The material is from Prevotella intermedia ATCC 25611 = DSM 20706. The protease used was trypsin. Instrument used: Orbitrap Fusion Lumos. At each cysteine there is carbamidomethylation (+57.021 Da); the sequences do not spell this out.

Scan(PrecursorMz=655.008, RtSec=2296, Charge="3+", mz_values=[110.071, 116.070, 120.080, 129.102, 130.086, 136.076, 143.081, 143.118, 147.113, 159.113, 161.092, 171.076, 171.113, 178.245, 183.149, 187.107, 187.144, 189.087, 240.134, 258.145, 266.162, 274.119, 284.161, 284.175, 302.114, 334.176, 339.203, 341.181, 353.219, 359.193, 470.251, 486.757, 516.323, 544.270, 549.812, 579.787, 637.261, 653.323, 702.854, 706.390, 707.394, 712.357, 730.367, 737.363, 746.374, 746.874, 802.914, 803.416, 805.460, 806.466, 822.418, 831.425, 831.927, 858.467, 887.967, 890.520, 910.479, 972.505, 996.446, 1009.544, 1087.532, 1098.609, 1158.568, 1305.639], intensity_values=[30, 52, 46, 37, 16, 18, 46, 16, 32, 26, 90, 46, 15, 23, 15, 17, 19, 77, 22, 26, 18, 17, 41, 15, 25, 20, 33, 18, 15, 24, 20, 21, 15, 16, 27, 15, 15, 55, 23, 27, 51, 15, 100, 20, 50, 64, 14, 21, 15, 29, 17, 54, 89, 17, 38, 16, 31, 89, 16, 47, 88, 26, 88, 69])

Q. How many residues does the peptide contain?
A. 17 residues.

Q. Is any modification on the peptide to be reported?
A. Yes, report deamidation on N10.

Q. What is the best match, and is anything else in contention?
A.
- STLGLSVFAN(+0.98)NKPYWHK (confident)

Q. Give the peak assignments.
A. 147.113 y1; 284.175 y2; 470.251 y3; 730.367 y5; 858.467 y6; 972.505 y7; 486.757 y7^2+; 1087.532 y8; 544.270 y8^2+; 1158.568 y9; 579.787 y9^2+; 1305.639 y10; 653.323 y10^2+; 702.854 y11^2+; 746.374 y12^2+; 802.914 y13^2+; 831.425 y14^2+; 887.967 y15^2+; 189.087 b2; 359.193 b4; 129.102 y1-H2O; 130.086 y1-NH3; 266.162 y2-H2O; 737.363 y12-H2O^2+; 822.418 y14-H2O^2+; 171.076 b2-H2O; 284.161 b3-H2O; 341.181 b4-H2O; 161.092 a2; 143.118 int. LG-CO; 159.113 int. SV-CO; 171.113 int. LG; 187.107 int. SV; 240.134 int. GLS-H2O; 258.145 int. GLS; 334.176 int. SVF; 110.071 immonium H; 120.080 immonium F; 136.076 immonium Y; 746.874 y12^2+ isotope; 803.416 y13^2+ isotope; 831.927 y14^2+ isotope

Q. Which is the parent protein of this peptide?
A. DUF3575 domain-containing protein (CTM58_00480, A0A2M8TS02), residues 48 to 64 (shared; other genes: 10).

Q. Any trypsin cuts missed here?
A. Zero missed sites.

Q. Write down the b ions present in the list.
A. b2 and b4.